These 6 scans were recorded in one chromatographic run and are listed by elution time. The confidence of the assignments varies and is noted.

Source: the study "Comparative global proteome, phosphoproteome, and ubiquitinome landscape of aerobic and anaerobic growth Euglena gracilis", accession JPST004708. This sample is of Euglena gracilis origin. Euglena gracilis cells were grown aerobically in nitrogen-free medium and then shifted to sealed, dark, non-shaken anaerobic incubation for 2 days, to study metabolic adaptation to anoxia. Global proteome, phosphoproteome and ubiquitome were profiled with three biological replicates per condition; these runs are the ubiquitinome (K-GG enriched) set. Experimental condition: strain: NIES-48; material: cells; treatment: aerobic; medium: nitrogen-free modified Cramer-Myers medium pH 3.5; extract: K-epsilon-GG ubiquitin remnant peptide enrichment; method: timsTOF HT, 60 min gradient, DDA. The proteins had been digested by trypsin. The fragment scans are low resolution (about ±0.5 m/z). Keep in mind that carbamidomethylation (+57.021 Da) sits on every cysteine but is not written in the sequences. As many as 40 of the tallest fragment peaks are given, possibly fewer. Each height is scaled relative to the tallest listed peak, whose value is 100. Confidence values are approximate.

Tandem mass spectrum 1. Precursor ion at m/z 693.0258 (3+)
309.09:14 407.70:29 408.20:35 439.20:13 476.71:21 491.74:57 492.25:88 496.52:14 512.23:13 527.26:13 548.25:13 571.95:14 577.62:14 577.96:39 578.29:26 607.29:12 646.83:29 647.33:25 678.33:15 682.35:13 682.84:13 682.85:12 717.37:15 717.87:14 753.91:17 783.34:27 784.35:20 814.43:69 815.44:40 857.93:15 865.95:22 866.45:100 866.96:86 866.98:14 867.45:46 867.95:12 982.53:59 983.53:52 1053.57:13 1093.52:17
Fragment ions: nothing assigned
Interpretation: unassigned
Precursor neutral mass: 2076.056 Da

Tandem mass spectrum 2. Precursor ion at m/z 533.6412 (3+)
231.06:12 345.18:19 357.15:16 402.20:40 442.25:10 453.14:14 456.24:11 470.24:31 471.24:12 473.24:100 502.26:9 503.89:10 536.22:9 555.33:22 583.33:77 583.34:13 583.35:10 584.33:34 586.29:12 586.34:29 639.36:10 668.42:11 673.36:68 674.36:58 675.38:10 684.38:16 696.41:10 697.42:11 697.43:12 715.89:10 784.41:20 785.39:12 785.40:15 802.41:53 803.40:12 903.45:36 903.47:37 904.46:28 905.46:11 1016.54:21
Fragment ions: nothing assigned
Interpretation: unknown
Precursor neutral mass: 1597.902 Da

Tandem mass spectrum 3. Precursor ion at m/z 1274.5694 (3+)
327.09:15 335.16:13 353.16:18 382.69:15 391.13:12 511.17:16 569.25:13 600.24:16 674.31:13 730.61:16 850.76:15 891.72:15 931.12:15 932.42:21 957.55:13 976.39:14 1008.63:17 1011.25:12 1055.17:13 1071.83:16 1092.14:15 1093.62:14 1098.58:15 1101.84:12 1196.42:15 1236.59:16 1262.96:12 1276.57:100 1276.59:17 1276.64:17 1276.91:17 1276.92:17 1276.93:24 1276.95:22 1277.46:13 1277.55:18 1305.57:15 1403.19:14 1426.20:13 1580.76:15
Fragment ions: nothing assigned
Interpretation: unknown
Precursor neutral mass: 3820.686 Da

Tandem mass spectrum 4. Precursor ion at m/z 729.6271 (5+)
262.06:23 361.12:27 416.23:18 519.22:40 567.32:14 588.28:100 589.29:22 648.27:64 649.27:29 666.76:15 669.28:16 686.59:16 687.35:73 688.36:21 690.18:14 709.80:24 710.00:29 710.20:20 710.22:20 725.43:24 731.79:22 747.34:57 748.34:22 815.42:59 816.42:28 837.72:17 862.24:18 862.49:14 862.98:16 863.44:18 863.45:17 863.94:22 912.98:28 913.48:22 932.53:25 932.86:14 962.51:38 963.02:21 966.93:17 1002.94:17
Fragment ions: nothing assigned
Interpretation: unassigned
Precursor neutral mass: 3643.099 Da

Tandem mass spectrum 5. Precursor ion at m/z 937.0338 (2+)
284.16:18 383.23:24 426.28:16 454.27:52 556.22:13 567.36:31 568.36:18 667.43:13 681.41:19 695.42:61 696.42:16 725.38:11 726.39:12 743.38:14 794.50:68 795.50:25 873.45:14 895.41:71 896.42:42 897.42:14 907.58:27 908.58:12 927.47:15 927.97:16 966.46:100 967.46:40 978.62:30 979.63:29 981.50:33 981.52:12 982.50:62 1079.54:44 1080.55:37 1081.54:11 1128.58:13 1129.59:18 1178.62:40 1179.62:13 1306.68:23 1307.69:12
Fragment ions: nothing assigned
Interpretation: unknown
Precursor neutral mass: 1872.053 Da

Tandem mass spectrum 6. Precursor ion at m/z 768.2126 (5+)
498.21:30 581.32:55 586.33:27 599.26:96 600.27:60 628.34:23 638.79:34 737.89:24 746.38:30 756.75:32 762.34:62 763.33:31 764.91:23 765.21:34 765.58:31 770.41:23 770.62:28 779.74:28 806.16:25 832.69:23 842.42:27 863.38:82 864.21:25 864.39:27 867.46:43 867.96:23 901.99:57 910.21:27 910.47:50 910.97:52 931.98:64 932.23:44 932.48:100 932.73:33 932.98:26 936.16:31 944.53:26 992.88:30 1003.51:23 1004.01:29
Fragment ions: nothing assigned
Interpretation: unknown
Precursor neutral mass: 3836.027 Da